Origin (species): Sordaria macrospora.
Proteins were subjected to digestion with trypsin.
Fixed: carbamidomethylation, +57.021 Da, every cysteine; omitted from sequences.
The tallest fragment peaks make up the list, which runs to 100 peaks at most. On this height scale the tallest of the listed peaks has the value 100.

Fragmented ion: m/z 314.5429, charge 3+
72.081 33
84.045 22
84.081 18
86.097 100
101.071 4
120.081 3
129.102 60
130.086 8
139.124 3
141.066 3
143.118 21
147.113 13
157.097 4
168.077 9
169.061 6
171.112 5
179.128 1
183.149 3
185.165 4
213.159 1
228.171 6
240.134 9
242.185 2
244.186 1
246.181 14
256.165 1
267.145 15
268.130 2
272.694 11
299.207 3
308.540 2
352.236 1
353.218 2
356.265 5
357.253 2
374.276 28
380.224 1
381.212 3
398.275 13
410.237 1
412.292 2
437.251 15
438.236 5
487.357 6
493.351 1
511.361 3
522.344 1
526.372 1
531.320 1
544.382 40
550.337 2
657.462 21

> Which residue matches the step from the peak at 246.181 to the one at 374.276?
That is a gap of 128.095, so it matches lysine (K) (residue mass 128.095).

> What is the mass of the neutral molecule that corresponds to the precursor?
Evaluating 3 × (m/z − 1.00728) gives 940.607 Da.

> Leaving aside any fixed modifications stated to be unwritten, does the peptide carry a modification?
Negative.

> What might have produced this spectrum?
  QGVLGIKVK 99%

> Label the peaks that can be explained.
[(147.113, "y1"), (246.181, "y2"), (374.276, "y3"), (487.357, "y4"), (244.186, "y4^2"), (544.382, "y5"), (272.694, "y5^2"), (657.462, "y6"), (129.102, "y1-H2O"), (130.086, "y1-NH3"), (228.171, "y2-H2O"), (356.265, "y3-H2O"), (357.253, "y3-NH3"), (179.128, "y3-NH3^2"), (168.077, "b2-H2O"), (169.061, "b2-NH3"), (267.145, "b3-H2O"), (268.130, "b3-NH3"), (380.224, "b4-H2O"), (381.212, "b4-NH3"), (437.251, "b5-H2O"), (438.236, "b5-NH3"), (550.337, "b6-H2O"), (101.071, "a1"), (308.540, "precursor-H2O^3"), (143.118, "internal-LG-CO"), (157.097, "internal-GV"), (171.112, "internal-LG"), (185.165, "internal-VL-CO"), (213.159, "internal-VL"), (242.185, "internal-IK"), (299.207, "internal-GIK"), (398.275, "internal-GIKV"), (412.292, "internal-LGIK"), (72.081, "imm. V"), (84.045, "imm. Q-NH3"), (84.081, "imm. K-NH3"), (86.097, "imm. L/I")]

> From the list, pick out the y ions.
y1, y2, y3, y4, y5 and y6.

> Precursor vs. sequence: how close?
Computed m/z 314.5429, giving -0.1 ppm error.